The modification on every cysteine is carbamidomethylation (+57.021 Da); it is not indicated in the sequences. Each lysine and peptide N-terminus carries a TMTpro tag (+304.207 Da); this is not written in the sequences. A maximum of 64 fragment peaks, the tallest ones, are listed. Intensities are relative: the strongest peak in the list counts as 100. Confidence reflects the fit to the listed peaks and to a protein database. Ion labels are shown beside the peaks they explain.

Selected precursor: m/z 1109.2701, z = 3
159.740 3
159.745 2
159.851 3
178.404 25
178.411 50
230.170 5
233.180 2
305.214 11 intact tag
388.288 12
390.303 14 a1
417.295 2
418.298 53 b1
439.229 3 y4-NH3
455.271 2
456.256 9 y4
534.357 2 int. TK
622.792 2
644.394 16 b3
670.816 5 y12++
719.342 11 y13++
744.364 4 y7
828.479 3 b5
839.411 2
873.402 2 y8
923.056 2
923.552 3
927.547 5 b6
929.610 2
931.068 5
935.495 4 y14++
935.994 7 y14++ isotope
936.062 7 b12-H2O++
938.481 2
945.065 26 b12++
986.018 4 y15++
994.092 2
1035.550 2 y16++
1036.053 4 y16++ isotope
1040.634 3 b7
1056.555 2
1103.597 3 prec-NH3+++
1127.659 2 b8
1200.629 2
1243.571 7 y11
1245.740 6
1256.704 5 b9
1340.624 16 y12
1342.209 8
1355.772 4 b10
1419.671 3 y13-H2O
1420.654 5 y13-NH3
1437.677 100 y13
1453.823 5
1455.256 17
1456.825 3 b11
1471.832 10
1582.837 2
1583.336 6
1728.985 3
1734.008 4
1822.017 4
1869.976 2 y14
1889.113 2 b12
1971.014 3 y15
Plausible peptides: {"LPEPSVLSEVTKPPPCLENSSPPSR": "99%"}
Monoisotopic mass: 3324.7885 Da
Error: -0.0 ppm
Explained intensity: 64%
Bond coverage: 15 of 24
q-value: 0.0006
From protein: Protein phosphatase 1 regulatory subunit 12C (PPP1R12C, Q9BZL4)
Order taken from the database: P2-E3, P4-S5, P15-L17, N19-S21, P22-R25

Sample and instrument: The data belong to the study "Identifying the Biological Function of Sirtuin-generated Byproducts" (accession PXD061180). The analysed material came from Homo sapiens. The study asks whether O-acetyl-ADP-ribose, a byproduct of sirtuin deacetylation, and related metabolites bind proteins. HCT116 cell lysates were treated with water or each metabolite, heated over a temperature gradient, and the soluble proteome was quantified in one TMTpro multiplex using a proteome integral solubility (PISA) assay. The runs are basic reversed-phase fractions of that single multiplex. Sample details: strain: HCT116; material: cell lysate; extract: soluble fraction after 48-58 °C heat gradient; multiplexed treatments: water control, O-acetyl-ADP-ribose, ADP-ribose, nicotinamide, NAD, AMP (1 mM each). The digesting enzyme was trypsin. Acquisition details: instrument Orbitrap Fusion Lumos, fragmentation HCD.